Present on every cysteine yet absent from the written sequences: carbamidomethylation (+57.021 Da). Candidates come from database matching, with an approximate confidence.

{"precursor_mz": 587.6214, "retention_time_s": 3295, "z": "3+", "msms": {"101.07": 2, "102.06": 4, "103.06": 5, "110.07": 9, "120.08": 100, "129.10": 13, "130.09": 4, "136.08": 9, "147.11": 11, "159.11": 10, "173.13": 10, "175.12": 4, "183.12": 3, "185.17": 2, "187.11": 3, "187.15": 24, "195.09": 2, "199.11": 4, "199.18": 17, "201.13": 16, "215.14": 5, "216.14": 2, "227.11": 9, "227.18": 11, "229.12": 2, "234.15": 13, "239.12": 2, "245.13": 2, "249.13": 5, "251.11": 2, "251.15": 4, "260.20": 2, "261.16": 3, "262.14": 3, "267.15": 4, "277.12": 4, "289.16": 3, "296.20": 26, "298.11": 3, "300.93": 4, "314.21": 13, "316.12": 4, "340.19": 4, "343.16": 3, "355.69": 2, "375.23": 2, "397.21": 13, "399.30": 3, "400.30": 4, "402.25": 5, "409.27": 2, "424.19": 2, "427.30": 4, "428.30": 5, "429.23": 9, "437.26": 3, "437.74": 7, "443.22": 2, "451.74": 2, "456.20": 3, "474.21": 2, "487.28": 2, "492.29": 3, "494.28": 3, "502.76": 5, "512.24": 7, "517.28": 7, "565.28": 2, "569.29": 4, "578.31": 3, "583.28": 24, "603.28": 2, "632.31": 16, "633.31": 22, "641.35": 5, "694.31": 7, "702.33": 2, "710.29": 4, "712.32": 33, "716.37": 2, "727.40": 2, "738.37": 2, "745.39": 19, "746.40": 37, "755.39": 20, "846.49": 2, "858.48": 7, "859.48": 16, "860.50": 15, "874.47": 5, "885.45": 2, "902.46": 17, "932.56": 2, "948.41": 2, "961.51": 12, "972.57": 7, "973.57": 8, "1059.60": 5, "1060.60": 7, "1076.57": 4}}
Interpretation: SVLHGFNFFEADYSK (confidence 0.99)
Calculated monoisotopic mass: 1759.8206 Da
Precursor mass error: +12.4 ppm
Matched intensity: 42%
Cleavages seen: 12 of 14
Order not shown by the fragments: S1-V2, L3-H4
Ion assignments:
102.06: immonium E
110.07: immonium H
120.08: immonium F
129.10: y_1-H2O
130.09: y_1-NH3
136.08: immonium Y
147.11: y_1
159.11: a_2
187.11: b_2
199.11: y_3^2+
216.14: y_2-H2O
234.15: y_2
298.11: EAD-H2O internal
316.12: EAD internal
397.21: y_3
437.26: b_4
443.22: b_8-NH3^2+
451.74: b_8^2+
456.20: HGFN internal
494.28: b_5
512.24: y_4
583.28: y_5
641.35: b_6
694.31: y_6-H2O
712.32: y_6
738.37: b_7-NH3
755.39: b_7
874.47: a_8
902.46: b_8
Likely interfering peptide: LSLLIDDINR, charge 2, m/z 586.35; its peaks: y_1 175.12, b_2 201.13, y_2 289.16, b_3 314.21, y_3 402.25, b_4 427.30, y_4 517.28, y_5 632.31, y_6 745.39, y_7 858.48

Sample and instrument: Experimental condition: material: bacterial cells; medium: meat simulation medium; time: exponential growth phase. The sample was digested using trypsin. Fragment spectra were generated by HCD and measured on Q Exactive HF-X.